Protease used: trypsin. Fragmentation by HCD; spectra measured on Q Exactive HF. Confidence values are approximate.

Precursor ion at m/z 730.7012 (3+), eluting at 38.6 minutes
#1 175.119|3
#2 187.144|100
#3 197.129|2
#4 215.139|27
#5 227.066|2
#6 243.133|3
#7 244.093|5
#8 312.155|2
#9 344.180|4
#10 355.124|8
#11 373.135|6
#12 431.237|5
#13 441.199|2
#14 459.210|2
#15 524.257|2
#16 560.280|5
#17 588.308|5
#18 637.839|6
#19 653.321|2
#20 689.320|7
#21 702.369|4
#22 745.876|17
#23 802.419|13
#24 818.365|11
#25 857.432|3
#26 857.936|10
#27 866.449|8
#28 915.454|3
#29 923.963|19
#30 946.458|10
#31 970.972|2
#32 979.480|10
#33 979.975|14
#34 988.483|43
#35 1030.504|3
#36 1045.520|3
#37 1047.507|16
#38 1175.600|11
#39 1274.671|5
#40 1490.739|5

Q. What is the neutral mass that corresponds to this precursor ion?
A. That works out to 2189.082 Da: (m/z − 1.00728) × 3.

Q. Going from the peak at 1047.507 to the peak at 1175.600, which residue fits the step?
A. Here the gap is 128.093, a match for lysine (K) with its residue mass of 128.095.

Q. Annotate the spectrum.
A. 175.119 -> y1, 187.144 -> a2, 197.129 -> b2-18, 215.139 -> b2, 243.133 -> internal LE, 244.093 -> internal DQ, 344.180 -> b3, 355.124 -> internal EDQ-18, 373.135 -> internal EDQ, 431.237 -> y3, 441.199 -> b4-18, 459.210 -> b4, 524.257 -> y8(2+), 560.280 -> y4, 588.308 -> y9(2+), 637.839 -> y10(2+), 689.320 -> y5, 745.876 -> y12(2+), 802.419 -> y13(2+), 818.365 -> y6, 857.936 -> y14-17(2+), 866.449 -> y14(2+), 915.454 -> y15-17(2+), 923.963 -> y15(2+), 946.458 -> y7, 979.480 -> y16-18(2+), 979.975 -> y16-17(2+), 988.483 -> y16(2+), 1047.507 -> y8, 1175.600 -> y9, 1274.671 -> y10, 1490.739 -> y12

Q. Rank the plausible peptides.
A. TLEDQLSEVKTKEEEQQR
Certainty: very strong